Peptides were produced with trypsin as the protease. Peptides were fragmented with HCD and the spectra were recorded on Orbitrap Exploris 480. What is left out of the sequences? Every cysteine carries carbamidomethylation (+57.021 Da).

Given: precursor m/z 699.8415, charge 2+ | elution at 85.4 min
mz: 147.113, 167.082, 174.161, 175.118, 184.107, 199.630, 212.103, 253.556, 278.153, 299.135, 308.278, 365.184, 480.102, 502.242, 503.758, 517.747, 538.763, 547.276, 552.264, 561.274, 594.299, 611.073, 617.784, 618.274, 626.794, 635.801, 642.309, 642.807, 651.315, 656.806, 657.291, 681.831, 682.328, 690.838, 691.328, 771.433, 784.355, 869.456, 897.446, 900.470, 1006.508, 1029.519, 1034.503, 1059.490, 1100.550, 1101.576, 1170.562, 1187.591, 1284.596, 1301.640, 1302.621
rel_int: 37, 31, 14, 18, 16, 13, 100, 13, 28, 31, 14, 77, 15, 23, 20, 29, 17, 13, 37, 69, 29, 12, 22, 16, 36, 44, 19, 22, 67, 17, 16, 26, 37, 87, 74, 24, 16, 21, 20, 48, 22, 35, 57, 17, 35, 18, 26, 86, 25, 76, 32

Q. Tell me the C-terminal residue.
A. That is lysine (K).

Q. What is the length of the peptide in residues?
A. The peptide has 12 residues.

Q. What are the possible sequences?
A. PNSAEERLHSMK - 0.99

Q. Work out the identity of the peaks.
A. 147.113 is y1; 184.107 is a2; 212.103 is b2; 278.153 is y2; 299.135 is b3; 365.184 is y3; 502.242 is y4; 517.747 is b9²⁺; 552.264 is b10-H2O²⁺; 561.274 is b10²⁺; 594.299 is y10²⁺; 617.784 is b11-H2O²⁺; 618.274 is b11-NH3²⁺; 626.794 is b11²⁺; 642.309 is y11-H2O²⁺; 642.807 is y11-NH3²⁺; 651.315 is y11²⁺; 690.838 is parent-H2O²⁺; 691.328 is parent-NH3²⁺; 771.433 is y6; 784.355 is b7; 897.446 is b8; 900.470 is y7; 1006.508 is a9; 1029.519 is y8; 1034.503 is b9; 1100.550 is y9; 1170.562 is y10-NH3; 1187.591 is y10; 1284.596 is y11-NH3; 1301.640 is y11

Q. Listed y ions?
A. y1, y2, y3, y4, y6, y7, y8, y9, y10 and y11.